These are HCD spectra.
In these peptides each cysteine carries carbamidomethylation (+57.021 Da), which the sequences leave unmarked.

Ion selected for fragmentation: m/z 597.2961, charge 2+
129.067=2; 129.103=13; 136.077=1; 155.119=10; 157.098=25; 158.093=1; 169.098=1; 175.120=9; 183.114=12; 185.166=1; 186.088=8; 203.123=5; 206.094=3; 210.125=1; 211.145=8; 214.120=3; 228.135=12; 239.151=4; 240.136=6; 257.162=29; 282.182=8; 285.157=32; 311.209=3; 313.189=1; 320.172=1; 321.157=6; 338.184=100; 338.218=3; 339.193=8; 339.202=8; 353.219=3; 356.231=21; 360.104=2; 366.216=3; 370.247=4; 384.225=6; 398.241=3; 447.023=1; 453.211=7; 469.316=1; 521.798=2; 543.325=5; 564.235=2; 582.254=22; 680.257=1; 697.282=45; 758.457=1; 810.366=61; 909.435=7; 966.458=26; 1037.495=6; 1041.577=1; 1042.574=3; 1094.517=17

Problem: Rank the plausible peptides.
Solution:
1. VGAGVIDEDYR [99%]

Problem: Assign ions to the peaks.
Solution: 175.120 y1 +R, 338.184 y2 +Y, 453.211 y3 +D, 582.254 y4 +E, 697.282 y5 +D, 810.366 y6 +I, 909.435 y7 +V, 966.458 y8 +G, 1037.495 y9 +A, 1094.517 y10 +G, 157.098 b2 +VG, 228.135 b3 +A, 285.157 b4 +G, 384.225 b5 +V, 158.093 y1-NH3, 320.172 y2-H2O, 321.157 y2-NH3, 680.257 y5-NH3, 210.125 b3-H2O, 366.216 b5-H2O, 129.103 a2, 257.162 a4, 356.231 a5, 129.067 int GA, 186.088 int GAG, 360.104 int DED, 136.077 Imm-Y

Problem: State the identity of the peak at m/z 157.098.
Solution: The ion observed at m/z 157.098 is b2. It represents the first 2 residues (VG), charge 1+.